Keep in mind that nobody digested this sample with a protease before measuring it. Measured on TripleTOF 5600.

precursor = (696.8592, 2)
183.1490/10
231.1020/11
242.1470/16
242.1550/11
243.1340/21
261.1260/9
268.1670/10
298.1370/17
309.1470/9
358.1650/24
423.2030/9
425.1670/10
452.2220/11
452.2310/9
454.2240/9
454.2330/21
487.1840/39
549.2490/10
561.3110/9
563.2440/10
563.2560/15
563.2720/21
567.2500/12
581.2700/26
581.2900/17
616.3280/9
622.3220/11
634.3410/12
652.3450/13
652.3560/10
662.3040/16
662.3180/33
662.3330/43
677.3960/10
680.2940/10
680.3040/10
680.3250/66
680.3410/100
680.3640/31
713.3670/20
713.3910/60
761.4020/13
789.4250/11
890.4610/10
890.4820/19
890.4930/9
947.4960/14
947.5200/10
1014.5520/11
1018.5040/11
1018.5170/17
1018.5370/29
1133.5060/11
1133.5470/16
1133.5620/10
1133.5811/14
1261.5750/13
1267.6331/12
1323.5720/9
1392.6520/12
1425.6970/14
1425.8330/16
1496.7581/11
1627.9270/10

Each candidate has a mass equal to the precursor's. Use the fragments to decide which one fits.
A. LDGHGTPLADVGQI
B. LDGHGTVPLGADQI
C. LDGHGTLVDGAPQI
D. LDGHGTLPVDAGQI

LDGHGTVPLGADQI (B). The b and y ions that match come to 3 for A, 9 for B, 3 for C and 4 for D.

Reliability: confident
Peak assignments: 243.1340: y2-NH3, 268.1670: internal PLG, 358.1650: y3-NH3, 423.2030: b4, 454.2330: internal PLGAD, 563.2560: b6-H2O, 581.2700: b6, 616.3280: y6, 622.3220: b13-H2O^2, 652.3450: a7, 662.3330: b7-H2O, 680.3410: b7, 713.3910: y7, 890.4820: b9, 947.4960: b10, 1018.5370: b11, 1133.5620: b12